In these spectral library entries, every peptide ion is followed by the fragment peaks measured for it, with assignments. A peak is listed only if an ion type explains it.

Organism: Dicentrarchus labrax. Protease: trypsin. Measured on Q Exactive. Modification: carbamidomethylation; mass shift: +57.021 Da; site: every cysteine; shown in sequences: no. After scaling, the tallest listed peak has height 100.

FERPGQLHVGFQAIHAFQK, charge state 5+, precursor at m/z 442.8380
	249.123, 34 a2
	257.160, 17 y2-18
	258.144, 37 y2-17
	275.171, 20 y2
	315.671, 43 y5^2+
	322.187, 20 int. AIH
	333.155, 20 int. GFQ
	356.172, 17 int. HAF
	404.192, 23 int. GFQA
	422.239, 45 y3
	433.218, 20 b3
	469.253, 46 int. IHAF
	483.250, 33 b8^2+
	484.229, 17 int. HAFQ
	493.276, 73 y4
	561.297, 47 b10^2+
	573.805, 20 y10^2+
	630.335, 100 y5
	634.829, 15 b11^2+
	698.857, 19 b12^2+
	715.351, 32 b6
	734.378, 20 b13^2+
	734.878, 21 b13^2+ isotope
	743.417, 24 y6
	800.440, 38 a7
	814.456, 31 y7
	828.435, 57 b7
Estimated confidence: high

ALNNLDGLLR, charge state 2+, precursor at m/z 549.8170
	86.097, 100 L/I immonium
	87.056, 20 N immonium
	88.040, 7 D immonium
	157.133, 97 a2
	158.092, 3 y1-17
	171.113, 3 int. GL
	175.119, 25 y1
	185.128, 29 b2
	200.139, 3 int. LN-28
	201.098, 5 int. NN-28
	228.134, 9 int. LN
	229.093, 19 int. NN
	271.176, 7 a3
	286.139, 4 int. LDG
	288.203, 12 y2
	299.171, 7 b3
	342.177, 9 int. LNN
	396.187, 8 b4-17
	401.286, 4 y3
	413.214, 5 b4
	458.308, 65 y4
	526.298, 3 b5
	555.324, 3 y5-18
	556.304, 2 y5-17
	573.335, 68 y5
	686.418, 24 y6
	783.436, 5 y7-17
	793.417, 2 b8-18
	800.461, 23 y7
	897.477, 10 y8-17
	914.504, 28 y8
Estimated confidence: high

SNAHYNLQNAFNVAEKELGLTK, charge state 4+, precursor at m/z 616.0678
	186.087, 16 int. NA
	186.124, 22 int. NV-28
	201.123, 30 y4-17^2+
	202.082, 18 b2
	209.103, 11 int. AH
	214.119, 12 int. NV
	230.150, 13 y2-18
	248.161, 40 y2
	262.119, 38 int. FN
	301.130, 15 int. HY
	333.156, 26 int. NAF
	361.186, 10 int. FNV
	371.229, 11 int. KEL
	382.182, 16 a4
	400.688, 10 b7^2+
	410.180, 20 b4
	418.266, 21 y4
	447.198, 12 int. NAFN
	531.351, 22 y5
	545.245, 11 a5
	573.241, 24 b5
	601.342, 16 y11^2+
	642.382, 11 y6-18
	660.393, 14 y6
	670.259, 23 b6-17
	674.876, 20 y12^2+
	687.284, 100 b6
	710.394, 16 y13^2+
	758.904, 13 y14-17^2+
	767.418, 24 y14^2+
	788.489, 31 y7
	800.366, 38 b7
	917.530, 23 y8
	988.569, 80 y9
	1087.637, 20 y10
	1201.676, 29 y11
Estimated confidence: high